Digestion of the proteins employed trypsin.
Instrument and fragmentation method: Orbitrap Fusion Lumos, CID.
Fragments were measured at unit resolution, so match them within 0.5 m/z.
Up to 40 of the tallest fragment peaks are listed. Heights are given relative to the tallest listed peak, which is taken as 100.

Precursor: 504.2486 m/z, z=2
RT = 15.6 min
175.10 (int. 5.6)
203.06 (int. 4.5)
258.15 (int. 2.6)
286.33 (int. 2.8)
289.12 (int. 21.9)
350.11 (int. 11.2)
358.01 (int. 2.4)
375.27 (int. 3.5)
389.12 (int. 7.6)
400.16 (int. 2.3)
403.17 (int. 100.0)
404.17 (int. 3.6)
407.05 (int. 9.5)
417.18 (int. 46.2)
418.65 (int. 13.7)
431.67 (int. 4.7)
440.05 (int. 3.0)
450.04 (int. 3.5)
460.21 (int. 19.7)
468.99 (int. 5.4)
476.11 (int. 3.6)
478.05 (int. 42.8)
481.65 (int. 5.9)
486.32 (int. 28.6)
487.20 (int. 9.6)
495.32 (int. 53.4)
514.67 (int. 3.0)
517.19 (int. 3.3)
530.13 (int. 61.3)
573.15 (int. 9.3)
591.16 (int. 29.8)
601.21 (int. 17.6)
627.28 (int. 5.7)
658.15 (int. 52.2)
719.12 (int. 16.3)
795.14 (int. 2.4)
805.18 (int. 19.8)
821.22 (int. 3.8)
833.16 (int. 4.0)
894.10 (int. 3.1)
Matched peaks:
m/z 403.17: y7++
m/z 530.13: y4
m/z 495.32: precursor-H2O++
m/z 658.15: y6
m/z 417.18: y3
m/z 478.05: b5
m/z 591.16: b6
m/z 289.12: y2
m/z 805.18: y7
m/z 460.21: b5-H2O
m/z 601.21: y5
m/z 719.12: b7
m/z 350.11: b3
m/z 407.05: b4
m/z 573.15: b6-H2O
m/z 389.12: b4-H2O
m/z 203.06: b2
m/z 833.16: b8
m/z 450.04: a5
m/z 400.16: y3-NH3
Candidate sequences:
1. SDFGALQNR 0.99
Mods: none; Bonds covered: 7 of 8; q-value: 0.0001